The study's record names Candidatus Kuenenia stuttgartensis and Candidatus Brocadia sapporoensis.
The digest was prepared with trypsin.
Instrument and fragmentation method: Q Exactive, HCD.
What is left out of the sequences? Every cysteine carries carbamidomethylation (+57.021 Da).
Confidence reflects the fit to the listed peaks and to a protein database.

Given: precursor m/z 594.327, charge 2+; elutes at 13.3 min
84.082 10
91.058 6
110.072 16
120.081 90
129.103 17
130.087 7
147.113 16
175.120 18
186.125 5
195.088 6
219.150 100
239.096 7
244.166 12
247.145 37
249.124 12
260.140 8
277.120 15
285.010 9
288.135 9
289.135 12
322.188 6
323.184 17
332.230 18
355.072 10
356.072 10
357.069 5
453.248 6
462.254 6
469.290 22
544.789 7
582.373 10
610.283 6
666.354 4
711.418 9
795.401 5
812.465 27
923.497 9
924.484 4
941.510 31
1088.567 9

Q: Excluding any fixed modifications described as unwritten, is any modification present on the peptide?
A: The answer is no.

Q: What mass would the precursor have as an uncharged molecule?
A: 1186.639 Da. Working: subtract the proton mass 1.00728 from the m/z, then multiply by 2.

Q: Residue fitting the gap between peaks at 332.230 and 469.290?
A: The interval measures 137.060 and matches histidine (H), residue mass 137.059.

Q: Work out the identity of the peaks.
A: {"147.113": "y1+ +K", "332.230": "y3+ +GK", "469.290": "y4+ +H", "582.373": "y5+ +I", "711.418": "y6+ +E", "812.465": "y7+ +T", "941.510": "y8+ +E", "1088.567": "y9+ +F", "544.789": "y9++", "247.145": "b2+ +VF", "129.103": "y1-H2O+", "130.087": "y1-NH3+", "923.497": "y8-H2O+", "924.484": "y8-NH3+", "462.254": "y8-H2O++", "219.150": "a2+", "186.125": "internal-GK", "195.088": "internal-HG", "249.124": "internal-FE-CO", "277.120": "internal-FE", "323.184": "internal-HGK", "84.082": "imm. K-NH3", "110.072": "imm. H", "120.081": "imm. F"}

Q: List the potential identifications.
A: VFETEIHGKK, probability 99%

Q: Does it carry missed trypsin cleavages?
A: missed=1; after K9.

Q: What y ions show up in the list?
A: y1, y3, y4, y5, y6, y7, y8 and y9.

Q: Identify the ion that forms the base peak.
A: That peak, m/z 219.150, is a2+: the first 2 residues (VF), charge 1+, minus CO.